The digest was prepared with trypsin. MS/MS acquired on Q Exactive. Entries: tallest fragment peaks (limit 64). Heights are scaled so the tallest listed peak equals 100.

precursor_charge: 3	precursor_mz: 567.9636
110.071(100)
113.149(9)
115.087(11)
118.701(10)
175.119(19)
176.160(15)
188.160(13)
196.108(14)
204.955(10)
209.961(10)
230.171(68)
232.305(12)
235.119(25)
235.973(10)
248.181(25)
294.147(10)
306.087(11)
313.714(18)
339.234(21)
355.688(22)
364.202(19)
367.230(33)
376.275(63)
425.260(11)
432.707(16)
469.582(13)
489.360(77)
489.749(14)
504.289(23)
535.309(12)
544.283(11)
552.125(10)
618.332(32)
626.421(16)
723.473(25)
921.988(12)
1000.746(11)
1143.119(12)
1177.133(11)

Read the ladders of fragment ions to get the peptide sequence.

Converting the precursor at m/z 567.9636 (3+) to neutral mass gives 1700.869 Da.

Stepping through the y ions from the C-terminus, beginning from water plus a proton (19.018):
y1 376.275: +357.257 = K(+229.16)
y2 489.360: +113.085 = L/I
y3 626.421: +137.061 = H
y4 723.473: +97.052 = P
Step from the last y ion to MH+: 978.40 = a stretch that the mass alone does not identify

b ladder from the N-terminus, baseline proton = 1.007:
b1 367.230: +366.223 = H with the terminal +229.16
b2 504.289: +137.059 = H
b3 618.332: +114.043 = N

b 618.332 plus y 723.473 differs from the neutral mass plus two protons by 361.08 = a stretch that the mass alone does not identify

From these steps alone: [TMT6plex]-HHN<361.08>PHLK[TMT6plex]. I and L are not distinguished.

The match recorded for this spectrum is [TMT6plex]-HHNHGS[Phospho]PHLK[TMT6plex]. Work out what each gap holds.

361.08: HGS[Phospho], 361.079 by calculation
Total: 1700.867 Da calculated, 1700.869 Da from the precursor.

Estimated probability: 0.99
Fragment annotation: {"immonium H": 110.071, "tag ion": 230.171, "PH internal": 235.119, "y3++": 313.714, "a1+": 339.234, "b1+": 367.230, "y1+": 376.275, "y6-H3PO4++": 425.260, "y2+": 489.360, "b7-H3PO4++": 489.749, "b2+": 504.289, "p-H3PO4+++": 535.309, "b3+": 618.332, "y3+": 626.421, "y4+": 723.473}